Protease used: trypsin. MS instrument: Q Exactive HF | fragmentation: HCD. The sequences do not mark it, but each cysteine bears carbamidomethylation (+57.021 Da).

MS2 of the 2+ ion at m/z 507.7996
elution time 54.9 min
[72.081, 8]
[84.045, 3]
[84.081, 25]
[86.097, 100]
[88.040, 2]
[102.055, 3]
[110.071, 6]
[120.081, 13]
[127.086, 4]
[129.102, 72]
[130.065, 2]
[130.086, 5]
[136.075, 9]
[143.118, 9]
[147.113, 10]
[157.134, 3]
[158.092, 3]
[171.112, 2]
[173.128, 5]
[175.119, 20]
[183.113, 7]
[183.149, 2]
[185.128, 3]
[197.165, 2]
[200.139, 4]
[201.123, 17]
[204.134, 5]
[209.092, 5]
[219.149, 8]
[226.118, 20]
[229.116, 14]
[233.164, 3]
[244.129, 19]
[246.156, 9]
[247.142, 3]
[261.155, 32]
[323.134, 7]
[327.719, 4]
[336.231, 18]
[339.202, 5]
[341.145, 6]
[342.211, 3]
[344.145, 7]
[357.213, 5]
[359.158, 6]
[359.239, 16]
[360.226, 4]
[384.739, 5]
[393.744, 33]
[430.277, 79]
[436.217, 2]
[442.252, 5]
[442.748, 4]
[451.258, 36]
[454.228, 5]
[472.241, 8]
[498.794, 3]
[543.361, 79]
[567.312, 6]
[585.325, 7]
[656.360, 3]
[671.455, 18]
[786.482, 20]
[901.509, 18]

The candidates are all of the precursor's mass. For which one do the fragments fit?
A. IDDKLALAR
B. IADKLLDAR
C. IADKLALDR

Choice A (IDDKLALAR).

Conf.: 99%
Matched peaks:
y1: 175.119
y2: 246.156
y3: 359.239
y4: 430.277
y5: 543.361
y6: 671.455
y6++: 336.231
y7: 786.482
y7++: 393.744
y8: 901.509
y8++: 451.258
b2: 229.116
b3: 344.145
b4: 472.241
b5: 585.325
b6: 656.360
y1-NH3: 158.092
y3-NH3: 342.211
y6-NH3++: 327.719
y7-H2O++: 384.739
y8-H2O++: 442.252
y8-NH3++: 442.748
b4-H2O: 454.228
b5-H2O: 567.312
a2: 201.123
parent-H2O++: 498.794
int LA-CO: 157.134
int LA: 185.128
int DK: 244.129
int DKL: 357.213
int DDK: 359.158
immonium K-NH3: 84.081
immonium L/I: 86.097
immonium D: 88.040